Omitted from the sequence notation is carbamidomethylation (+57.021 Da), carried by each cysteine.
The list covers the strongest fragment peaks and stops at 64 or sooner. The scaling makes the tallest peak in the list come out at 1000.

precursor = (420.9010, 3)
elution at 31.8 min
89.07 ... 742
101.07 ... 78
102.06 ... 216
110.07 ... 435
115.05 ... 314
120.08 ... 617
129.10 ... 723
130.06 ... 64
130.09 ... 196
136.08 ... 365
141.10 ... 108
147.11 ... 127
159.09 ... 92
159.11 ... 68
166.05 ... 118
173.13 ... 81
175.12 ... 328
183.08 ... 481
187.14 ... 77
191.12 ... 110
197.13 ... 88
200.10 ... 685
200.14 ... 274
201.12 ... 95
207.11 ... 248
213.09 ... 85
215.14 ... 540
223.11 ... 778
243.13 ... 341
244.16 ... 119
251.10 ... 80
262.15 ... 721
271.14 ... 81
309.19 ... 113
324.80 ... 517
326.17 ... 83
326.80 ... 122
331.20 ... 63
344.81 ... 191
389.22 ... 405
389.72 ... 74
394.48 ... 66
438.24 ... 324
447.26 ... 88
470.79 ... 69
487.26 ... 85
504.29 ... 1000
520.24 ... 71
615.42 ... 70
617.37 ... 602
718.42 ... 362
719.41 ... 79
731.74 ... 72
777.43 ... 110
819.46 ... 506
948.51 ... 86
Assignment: AQLETTLK[GG]SR
Certainty: confident
Modifications: a diglycine remnant of ubiquitin on K8 | Elemental formula: C52H93N17O19 | Precursor error: -1.7 ppm | Explained intensity: 36% | Bonds covered: 8 of 9 | Source protein: Putative helicase MOV-10 (Mov10, P23249) | Protein's organism: Mus musculus | Neutral mass: 1259.681 Da | Residues whose order the peaks leave open: A1-Q2
Annotated peaks:
- 175.12: y1
- 262.15: y2
- 504.29: y3
- 617.37: y4
- 309.19: y4++
- 718.42: y5
- 819.46: y6
- 948.51: y7
- 200.10: b2
- 487.26: y3-NH3
- 183.08: b2-NH3
- 101.07: Q immonium
- 102.06: E immonium

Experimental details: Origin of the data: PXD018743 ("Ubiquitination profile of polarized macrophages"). The sample was obtained from Mus musculus. Sample details: material: macrophages; treatment: lipopolysaccharide; extract: K-ε-GG ubiquitin remnant peptide enrichment. The proteins were cleaved with trypsin. The spectra come from Q Exactive, and fragmentation was by HCD.